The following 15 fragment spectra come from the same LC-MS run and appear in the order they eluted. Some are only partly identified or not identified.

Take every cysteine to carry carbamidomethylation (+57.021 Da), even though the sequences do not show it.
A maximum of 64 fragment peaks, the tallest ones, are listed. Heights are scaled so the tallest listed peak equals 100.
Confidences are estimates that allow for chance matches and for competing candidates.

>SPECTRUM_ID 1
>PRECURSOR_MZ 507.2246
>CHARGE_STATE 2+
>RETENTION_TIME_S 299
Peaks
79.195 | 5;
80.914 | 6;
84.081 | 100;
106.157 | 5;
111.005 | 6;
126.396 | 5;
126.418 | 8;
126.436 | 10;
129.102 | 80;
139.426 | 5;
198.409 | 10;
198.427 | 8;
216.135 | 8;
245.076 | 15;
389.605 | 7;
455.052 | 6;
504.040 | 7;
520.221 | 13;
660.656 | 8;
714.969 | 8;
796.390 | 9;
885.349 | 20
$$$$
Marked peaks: 84.081 imm. K-NH3; 885.349 y7
Call: KGDDM(ox)REF, 0.60
Precursor neutral mass: 1012.435 Da

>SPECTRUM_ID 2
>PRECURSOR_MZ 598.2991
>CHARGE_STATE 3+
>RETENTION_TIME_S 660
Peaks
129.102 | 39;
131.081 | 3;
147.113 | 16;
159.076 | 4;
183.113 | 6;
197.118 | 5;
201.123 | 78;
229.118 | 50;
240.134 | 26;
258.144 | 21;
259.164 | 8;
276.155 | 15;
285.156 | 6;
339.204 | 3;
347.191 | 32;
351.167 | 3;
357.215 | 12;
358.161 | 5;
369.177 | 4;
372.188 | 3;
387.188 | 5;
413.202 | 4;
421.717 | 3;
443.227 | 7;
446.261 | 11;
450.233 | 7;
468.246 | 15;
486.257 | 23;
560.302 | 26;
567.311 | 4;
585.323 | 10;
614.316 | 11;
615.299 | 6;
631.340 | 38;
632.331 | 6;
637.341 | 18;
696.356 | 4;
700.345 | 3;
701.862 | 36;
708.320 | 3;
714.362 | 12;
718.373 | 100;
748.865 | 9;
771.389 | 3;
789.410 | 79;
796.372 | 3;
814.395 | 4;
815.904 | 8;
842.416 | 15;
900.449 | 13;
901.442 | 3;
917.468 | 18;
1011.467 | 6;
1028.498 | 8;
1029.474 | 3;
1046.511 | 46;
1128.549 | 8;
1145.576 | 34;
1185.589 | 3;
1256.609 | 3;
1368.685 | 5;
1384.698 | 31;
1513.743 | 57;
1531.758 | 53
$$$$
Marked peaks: no assignments
Call: none found
Precursor neutral mass: 1791.875 Da

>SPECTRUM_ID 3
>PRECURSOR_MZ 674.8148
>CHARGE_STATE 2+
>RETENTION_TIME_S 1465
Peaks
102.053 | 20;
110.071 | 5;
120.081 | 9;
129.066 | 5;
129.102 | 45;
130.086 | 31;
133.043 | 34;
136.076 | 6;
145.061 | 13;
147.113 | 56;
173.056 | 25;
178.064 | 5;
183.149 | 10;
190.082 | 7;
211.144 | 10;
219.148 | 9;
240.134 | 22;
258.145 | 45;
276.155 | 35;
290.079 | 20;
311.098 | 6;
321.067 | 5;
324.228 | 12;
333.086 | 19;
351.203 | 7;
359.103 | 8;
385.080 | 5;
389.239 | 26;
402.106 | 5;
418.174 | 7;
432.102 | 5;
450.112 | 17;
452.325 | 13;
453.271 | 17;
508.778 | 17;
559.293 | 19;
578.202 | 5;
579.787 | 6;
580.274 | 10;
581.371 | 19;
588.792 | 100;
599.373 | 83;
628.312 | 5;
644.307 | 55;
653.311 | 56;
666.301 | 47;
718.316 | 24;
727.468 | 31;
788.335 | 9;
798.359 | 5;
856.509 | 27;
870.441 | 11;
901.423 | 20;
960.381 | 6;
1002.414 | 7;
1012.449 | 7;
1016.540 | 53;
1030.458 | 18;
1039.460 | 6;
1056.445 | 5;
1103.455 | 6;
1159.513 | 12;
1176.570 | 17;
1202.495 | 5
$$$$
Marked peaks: no assignments
Call: unknown
Precursor neutral mass: 1347.615 Da

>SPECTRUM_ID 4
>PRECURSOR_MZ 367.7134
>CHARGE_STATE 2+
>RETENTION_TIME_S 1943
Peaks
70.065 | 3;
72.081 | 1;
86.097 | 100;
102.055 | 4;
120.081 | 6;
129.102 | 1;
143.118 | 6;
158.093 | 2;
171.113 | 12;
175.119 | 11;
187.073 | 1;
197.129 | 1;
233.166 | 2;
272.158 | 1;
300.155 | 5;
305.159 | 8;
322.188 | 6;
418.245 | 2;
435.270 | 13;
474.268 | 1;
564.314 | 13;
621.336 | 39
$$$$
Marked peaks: no assignments
Call: unidentified
Precursor neutral mass: 733.412 Da

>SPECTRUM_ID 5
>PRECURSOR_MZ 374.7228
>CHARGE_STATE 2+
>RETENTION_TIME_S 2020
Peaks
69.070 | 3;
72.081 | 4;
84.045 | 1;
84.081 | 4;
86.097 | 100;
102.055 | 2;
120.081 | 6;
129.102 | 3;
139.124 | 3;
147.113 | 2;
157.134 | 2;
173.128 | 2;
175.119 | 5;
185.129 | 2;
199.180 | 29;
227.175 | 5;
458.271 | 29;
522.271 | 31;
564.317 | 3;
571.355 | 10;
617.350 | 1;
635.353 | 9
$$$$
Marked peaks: 84.081 imm. K-NH3; 86.097 imm. L/I; 120.081 imm. F; 129.102 y1-H2O; 147.113 y1; 199.180 a2; 227.175 b2; 522.271 y5; 635.353 y6
Call: IIFNGGK, 0.40
Precursor neutral mass: 747.431 Da

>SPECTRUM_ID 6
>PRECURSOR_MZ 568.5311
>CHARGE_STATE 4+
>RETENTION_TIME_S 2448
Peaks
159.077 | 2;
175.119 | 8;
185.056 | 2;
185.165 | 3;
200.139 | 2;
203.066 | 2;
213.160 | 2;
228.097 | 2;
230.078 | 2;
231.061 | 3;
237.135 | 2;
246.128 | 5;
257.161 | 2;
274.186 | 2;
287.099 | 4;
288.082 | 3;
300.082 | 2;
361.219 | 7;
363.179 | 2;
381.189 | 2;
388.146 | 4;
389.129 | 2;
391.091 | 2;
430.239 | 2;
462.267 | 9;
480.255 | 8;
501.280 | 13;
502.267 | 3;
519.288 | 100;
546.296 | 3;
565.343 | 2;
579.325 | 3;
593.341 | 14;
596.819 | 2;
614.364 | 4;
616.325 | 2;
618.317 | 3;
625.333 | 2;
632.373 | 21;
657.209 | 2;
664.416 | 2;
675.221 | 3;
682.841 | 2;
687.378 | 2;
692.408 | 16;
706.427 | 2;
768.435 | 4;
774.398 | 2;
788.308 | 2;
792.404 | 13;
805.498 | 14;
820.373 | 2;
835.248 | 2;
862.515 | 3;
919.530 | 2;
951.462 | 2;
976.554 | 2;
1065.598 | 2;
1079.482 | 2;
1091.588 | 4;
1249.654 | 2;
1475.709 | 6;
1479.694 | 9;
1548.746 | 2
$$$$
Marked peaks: 159.077 int TG; 175.119 y1; 185.165 int VI-CO; 213.160 int VI; 230.078 int ND; 237.135 int HV; 257.161 y2-NH3; 274.186 y2; 287.099 int GND; 361.219 y3; 363.179 b3-H2O; 381.189 b3; 388.146 int DTGN; 462.267 y4; 480.255 b4; 501.280 y5-H2O; 502.267 y5-NH3; 519.288 y5; 546.296 b11++; 565.343 a5; 593.341 b5; 596.819 b12++; 614.364 y6-H2O; 616.325 b13-H2O++; 625.333 b13++; 632.373 y6; 664.416 a6; 692.408 b6; 774.398 y7-H2O; 792.404 y7; 805.498 b7; 862.515 b8; 919.530 b9; 976.554 b10; 1091.588 b11; 1249.654 b13
Call: DKHVIVIGGGDTGNDCIGTSVR at M+1, 0.90
Modifications: only the fixed ones; Precursor neutral mass: 2270.095 Da (M+1 peak); Order not shown by the fragments: D1-H3, N14-D15

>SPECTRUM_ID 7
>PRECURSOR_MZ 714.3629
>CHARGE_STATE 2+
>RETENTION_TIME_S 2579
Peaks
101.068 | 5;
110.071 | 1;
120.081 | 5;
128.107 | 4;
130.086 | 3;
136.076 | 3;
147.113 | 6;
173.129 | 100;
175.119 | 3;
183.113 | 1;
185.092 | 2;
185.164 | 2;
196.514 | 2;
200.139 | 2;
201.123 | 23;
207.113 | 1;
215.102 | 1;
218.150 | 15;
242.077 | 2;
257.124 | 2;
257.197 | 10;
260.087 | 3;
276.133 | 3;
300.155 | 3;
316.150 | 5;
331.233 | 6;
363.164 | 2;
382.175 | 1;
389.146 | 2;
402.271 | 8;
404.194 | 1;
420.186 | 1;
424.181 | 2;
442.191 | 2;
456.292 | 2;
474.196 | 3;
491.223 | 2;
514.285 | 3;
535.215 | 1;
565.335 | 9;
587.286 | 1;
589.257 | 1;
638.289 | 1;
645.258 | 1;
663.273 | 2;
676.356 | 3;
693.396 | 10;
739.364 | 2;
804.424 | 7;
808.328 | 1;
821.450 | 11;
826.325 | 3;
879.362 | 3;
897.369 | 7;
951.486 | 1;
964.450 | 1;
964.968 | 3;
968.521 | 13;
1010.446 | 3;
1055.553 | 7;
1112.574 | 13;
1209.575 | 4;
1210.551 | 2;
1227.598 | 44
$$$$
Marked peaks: no assignments
Call: not identified
Precursor neutral mass: 1426.711 Da

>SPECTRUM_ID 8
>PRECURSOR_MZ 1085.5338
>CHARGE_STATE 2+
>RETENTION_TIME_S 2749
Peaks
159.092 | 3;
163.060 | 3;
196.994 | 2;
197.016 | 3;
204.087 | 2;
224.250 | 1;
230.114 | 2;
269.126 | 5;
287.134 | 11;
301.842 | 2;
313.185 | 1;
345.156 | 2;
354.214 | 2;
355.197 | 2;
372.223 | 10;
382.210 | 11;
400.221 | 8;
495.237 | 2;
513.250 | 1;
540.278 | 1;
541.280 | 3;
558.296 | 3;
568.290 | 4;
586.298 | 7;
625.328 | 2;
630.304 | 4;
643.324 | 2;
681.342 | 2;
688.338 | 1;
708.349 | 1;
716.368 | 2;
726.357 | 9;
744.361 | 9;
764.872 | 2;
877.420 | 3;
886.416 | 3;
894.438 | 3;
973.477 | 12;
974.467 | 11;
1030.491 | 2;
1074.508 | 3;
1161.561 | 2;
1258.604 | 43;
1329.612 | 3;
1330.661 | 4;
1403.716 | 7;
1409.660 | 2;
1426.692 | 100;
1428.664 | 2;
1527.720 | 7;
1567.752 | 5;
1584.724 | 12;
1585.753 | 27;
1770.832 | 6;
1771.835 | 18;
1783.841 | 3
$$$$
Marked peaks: no assignments
Call: no confident match
Precursor neutral mass: 2169.053 Da

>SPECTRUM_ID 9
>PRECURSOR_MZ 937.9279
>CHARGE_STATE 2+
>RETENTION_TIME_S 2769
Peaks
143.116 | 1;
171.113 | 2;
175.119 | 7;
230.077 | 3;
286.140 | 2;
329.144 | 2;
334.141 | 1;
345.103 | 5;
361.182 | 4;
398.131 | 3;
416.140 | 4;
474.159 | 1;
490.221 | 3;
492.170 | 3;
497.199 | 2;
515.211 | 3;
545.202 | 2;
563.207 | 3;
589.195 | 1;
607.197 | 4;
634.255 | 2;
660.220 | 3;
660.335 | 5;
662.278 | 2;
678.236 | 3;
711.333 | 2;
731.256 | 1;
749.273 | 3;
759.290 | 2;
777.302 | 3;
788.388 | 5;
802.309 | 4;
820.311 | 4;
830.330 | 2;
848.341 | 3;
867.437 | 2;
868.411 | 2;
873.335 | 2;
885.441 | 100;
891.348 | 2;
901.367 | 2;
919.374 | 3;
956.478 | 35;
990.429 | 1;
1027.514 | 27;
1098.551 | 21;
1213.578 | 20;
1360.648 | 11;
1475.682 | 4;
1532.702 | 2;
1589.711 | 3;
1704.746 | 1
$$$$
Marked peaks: no assignments
Call: unidentified
Precursor neutral mass: 1873.841 Da

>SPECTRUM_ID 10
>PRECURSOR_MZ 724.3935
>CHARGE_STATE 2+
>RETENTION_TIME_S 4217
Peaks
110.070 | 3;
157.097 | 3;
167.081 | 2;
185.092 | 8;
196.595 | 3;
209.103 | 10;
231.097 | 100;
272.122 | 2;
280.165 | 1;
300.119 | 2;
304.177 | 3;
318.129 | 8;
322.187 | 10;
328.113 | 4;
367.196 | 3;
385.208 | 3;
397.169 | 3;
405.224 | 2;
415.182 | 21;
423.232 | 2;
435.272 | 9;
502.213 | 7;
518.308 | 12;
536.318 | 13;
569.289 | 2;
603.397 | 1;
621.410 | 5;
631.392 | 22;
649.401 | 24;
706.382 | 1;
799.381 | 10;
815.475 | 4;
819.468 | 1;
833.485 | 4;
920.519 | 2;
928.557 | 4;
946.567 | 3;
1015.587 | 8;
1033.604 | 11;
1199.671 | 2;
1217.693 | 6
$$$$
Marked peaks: no assignments
Call: unassigned
Precursor neutral mass: 1446.772 Da

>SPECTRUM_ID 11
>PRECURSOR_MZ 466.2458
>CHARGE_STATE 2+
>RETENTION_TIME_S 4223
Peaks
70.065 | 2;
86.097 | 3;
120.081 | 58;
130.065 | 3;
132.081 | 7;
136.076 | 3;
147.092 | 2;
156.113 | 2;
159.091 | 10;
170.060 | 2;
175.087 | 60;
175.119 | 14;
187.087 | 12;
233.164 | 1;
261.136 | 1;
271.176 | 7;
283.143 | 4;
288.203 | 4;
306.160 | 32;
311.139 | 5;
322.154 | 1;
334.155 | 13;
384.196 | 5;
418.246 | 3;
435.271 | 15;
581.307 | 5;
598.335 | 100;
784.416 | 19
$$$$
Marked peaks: no assignments
Call: no confident match
Precursor neutral mass: 930.477 Da

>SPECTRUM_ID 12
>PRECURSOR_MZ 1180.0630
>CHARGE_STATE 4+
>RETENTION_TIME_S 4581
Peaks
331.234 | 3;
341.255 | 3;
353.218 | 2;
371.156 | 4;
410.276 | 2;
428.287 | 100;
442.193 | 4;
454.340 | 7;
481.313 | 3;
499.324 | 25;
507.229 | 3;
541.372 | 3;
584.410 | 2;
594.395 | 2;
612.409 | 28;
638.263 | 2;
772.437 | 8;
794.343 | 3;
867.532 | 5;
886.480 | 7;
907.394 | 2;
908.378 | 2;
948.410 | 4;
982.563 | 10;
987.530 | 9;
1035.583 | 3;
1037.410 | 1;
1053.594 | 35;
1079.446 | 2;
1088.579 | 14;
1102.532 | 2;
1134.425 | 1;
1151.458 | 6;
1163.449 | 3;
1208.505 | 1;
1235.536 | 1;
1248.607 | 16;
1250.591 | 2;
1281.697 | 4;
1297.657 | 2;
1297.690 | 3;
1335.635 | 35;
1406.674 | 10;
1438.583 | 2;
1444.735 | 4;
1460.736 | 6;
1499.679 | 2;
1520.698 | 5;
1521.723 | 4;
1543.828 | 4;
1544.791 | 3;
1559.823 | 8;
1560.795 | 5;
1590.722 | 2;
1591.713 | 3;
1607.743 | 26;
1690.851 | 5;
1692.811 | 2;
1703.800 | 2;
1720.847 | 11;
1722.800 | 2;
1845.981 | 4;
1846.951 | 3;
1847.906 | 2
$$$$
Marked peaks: no assignments
Call: no confident match
Precursor neutral mass: 4716.223 Da

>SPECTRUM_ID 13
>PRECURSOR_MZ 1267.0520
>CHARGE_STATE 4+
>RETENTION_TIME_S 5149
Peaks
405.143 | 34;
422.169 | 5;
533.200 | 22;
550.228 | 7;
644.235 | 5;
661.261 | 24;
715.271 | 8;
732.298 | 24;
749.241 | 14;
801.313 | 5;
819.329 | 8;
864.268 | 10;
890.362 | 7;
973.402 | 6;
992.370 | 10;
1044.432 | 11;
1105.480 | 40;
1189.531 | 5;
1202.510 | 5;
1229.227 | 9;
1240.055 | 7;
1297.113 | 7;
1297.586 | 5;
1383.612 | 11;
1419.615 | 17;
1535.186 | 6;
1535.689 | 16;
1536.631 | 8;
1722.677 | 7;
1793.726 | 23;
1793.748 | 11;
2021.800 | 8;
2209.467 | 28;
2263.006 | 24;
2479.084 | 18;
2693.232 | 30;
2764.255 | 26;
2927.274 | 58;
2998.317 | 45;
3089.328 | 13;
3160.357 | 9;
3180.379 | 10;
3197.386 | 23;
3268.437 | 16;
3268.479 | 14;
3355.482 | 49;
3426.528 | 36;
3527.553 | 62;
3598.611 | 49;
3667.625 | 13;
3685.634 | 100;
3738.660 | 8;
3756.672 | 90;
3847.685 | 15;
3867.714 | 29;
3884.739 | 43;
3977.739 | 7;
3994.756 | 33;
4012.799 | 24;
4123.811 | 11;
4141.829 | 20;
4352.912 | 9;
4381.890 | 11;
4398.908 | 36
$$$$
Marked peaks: no assignments
Call: none found
Precursor neutral mass: 5064.179 Da

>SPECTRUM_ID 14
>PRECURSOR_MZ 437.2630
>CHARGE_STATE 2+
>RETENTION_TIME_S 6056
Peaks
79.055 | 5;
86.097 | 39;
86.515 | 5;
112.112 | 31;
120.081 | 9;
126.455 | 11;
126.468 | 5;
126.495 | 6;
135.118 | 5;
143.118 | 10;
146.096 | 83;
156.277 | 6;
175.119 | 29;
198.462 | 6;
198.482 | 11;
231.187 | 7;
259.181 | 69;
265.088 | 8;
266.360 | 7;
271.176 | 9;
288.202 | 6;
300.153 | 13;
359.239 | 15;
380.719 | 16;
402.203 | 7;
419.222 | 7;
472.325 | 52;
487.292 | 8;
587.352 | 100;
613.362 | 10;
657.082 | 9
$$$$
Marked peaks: no assignments
Call: no peptide assigned
Precursor neutral mass: 872.511 Da

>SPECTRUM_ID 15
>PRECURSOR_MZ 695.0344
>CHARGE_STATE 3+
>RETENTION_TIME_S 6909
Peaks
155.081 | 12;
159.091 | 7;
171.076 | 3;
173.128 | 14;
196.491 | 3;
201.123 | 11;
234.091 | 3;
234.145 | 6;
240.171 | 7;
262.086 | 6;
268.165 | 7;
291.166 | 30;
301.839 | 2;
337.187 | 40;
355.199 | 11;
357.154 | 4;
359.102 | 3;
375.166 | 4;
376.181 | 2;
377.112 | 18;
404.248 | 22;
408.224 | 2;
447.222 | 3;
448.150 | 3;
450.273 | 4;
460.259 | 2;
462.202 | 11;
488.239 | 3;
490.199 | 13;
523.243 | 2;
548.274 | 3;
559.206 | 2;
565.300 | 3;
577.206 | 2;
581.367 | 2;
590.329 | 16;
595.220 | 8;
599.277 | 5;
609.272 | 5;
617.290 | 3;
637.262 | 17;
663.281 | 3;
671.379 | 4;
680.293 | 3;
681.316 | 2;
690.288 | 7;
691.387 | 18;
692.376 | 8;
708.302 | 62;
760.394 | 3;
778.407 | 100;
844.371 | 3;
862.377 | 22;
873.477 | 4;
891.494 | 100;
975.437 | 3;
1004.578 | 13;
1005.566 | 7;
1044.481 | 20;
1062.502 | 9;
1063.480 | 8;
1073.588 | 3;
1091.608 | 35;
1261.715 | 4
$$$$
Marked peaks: no assignments
Call: none found
Precursor neutral mass: 2082.081 Da

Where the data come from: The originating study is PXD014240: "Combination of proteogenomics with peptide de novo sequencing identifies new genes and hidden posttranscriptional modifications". Sampled organism(s): Sordaria macrospora. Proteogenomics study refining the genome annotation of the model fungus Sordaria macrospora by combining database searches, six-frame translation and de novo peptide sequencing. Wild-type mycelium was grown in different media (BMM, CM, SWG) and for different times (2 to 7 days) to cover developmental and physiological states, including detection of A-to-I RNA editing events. The sample: strain: R19027 (wild type); genotype: wild type; genome: PRJNA391581; material: mycelium; time: 7 days; medium: BMM liquid medium; method: trypsin digestion, pH 8. The sample was digested using trypsin.